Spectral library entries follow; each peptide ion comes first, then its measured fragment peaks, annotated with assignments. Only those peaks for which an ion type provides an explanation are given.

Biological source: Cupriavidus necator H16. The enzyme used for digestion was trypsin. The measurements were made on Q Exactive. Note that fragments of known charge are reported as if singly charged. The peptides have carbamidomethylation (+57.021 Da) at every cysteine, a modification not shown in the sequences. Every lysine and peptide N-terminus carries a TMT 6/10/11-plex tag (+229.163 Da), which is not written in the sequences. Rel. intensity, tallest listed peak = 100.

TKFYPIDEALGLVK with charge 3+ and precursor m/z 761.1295
102.056 10 immonium E
120.082 31 immonium F
136.077 18 immonium Y
143.119 8 int LG-CO
171.114 5 int LG
183.151 10 int PI-CO
211.146 5 int PI
230.172 70 tag ion
316.117 7 int DEA
326.173 7 int PID
331.220 4 b1
376.278 59 y1
475.347 34 y2
588.431 12 y3
645.453 62 y4
688.480 11 b2
758.536 21 y5
807.555 17 a3
829.573 11 y6
835.549 31 b3
958.619 9 y7
970.618 49 a4
998.613 100 b4
1073.645 9 y8
1095.664 12 b5
1180.755 11 a6
1208.755 18 b6
1283.775 8 y10
1323.779 93 b7
1424.828 13 a8
1452.822 74 b8
1636.935 7 b10
1693.972 19 b11
2281.390 11 precursor
Confidence in the match: confident

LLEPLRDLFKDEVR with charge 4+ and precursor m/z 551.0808
102.056 4 immonium E
112.088 2 immonium R-NH3
120.082 3 immonium F
158.093 4 y1-NH3
175.120 17 y1
230.171 10 tag ion
257.162 2 y2-NH3
274.189 25 y2
315.261 3 a1
343.256 8 b1
403.232 8 y3
456.340 10 b2
518.259 1 y4
557.388 3 a3
585.383 23 b3
795.518 1 b5
951.622 2 b6
1022.587 2 y6
1066.650 4 b7
1135.668 7 y7
1179.733 1 b8
1250.697 7 y8
1389.771 6 y9-NH3
1502.851 4 y10-NH3
1599.910 7 y11-NH3
1616.937 27 y11
1656.067 1 a10
1684.062 3 b10
1799.088 32 b11
1859.064 5 y13
1900.133 6 a12
1928.131 30 b12
1999.205 3 a13
2027.198 2 b13
2201.313 100 precursor
Confidence in the match: confident

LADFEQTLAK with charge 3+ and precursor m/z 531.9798
101.072 18 immonium Q
102.056 27 immonium E
120.082 51 immonium F
230.172 57 tag ion
277.118 4 int FE
315.261 7 a1
343.256 14 b1
376.278 61 y1
414.293 14 b2
447.315 100 y2
529.320 92 b3
560.399 27 y3
648.395 7 a4
661.447 14 y4
676.389 48 b4
777.437 11 a5
805.432 41 b5
933.492 9 b6
1016.527 10 b7-H2O
1034.536 4 b7
Confidence in the match: confident

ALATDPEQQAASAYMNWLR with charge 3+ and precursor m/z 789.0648
101.072 21 immonium Q
102.056 6 immonium E
104.054 4 immonium M
136.077 20 immonium Y
158.093 7 y1-NH3
159.093 9 immonium W
175.120 32 y1
199.109 10 int PE-CO
227.104 19 int PE
230.172 39 tag ion
257.126 7 int QQ
271.176 4 y2-NH3
288.205 5 y2
301.209 11 b1
355.163 13 int PEQ
414.294 13 b2
485.331 12 b3
586.379 9 b4
588.328 5 y4
701.405 100 b5
719.368 8 y5
798.460 7 b6
882.434 14 y6
927.500 19 b7
953.468 12 y7
1040.500 21 y8
1055.560 12 b8
1111.537 24 y9
1182.576 16 y10
1183.622 6 b9
1310.632 5 y11
Confidence in the match: confident

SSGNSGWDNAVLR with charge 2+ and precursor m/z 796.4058
112.088 5 immonium R-NH3
157.109 4 y1-H2O
158.093 6 y1-NH3
159.093 10 immonium W
175.120 37 y1
230.171 100 tag ion
271.178 9 y2-NH3
285.157 4 int NAV
288.206 8 y2
317.204 9 b1
555.328 3 y5-NH3
572.353 38 y5
575.301 10 b4
662.333 5 b5
719.354 12 b6
787.405 6 precursor-H2O^2
905.431 4 b7
930.478 3 y8
1017.514 4 y9
1020.460 21 b8
1134.500 6 b9
1205.542 20 b10
1275.606 8 y12
Confidence in the match: confident